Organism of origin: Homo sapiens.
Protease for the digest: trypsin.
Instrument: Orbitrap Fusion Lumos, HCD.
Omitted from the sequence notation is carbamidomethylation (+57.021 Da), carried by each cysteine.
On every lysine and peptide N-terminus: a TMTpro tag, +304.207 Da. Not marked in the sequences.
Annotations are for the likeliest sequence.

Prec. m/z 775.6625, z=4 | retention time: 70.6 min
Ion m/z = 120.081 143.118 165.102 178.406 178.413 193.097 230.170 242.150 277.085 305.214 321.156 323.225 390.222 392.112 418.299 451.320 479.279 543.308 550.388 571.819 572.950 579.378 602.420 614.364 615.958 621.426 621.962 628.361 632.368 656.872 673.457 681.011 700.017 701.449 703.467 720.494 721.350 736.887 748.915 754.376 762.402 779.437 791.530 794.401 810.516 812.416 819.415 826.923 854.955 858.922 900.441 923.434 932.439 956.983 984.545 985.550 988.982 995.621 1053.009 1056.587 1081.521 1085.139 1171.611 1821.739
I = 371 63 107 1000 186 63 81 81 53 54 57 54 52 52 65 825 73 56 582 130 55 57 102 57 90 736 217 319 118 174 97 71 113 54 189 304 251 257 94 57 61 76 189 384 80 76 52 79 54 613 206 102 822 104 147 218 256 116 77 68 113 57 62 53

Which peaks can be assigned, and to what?
120.081 (imm. F), 242.150 (LQ internal), 277.085 (EM(+15.99) internal), 305.214 (whole tag), 392.112 (DEM(+15.99) internal), 451.320 (y1), 479.279 (b6²⁺), 543.308 (b7²⁺), 550.388 (y2), 571.819 (b8²⁺), 621.426 (y3), 628.361 (b9²⁺), 656.872 (b10²⁺), 673.457 (b4), 703.467 (y4-NH3), 720.494 (y4), 736.887 (b11²⁺), 791.530 (y5), 794.401 (b12²⁺), 810.516 (b5), 858.922 (b13²⁺), 923.434 (b14-H2O²⁺), 932.439 (b14²⁺), 988.982 (b15²⁺), 995.621 (y7), 1053.009 (b16²⁺), 1081.521 (b17²⁺)

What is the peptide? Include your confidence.
VVGIHM(+15.99)QGLGCDEM(+15.99)LQGFAVAVK
Assignment confidence: very strong

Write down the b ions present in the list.
b4, b5, b6, b7, b8, b9, b10, b11, b12, b13, b14, b15, b16 and b17.

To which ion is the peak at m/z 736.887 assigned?
m/z 736.887 is labelled b11²⁺, which refers to the first 11 residues (VVGIHMQGLGC), charge 2+.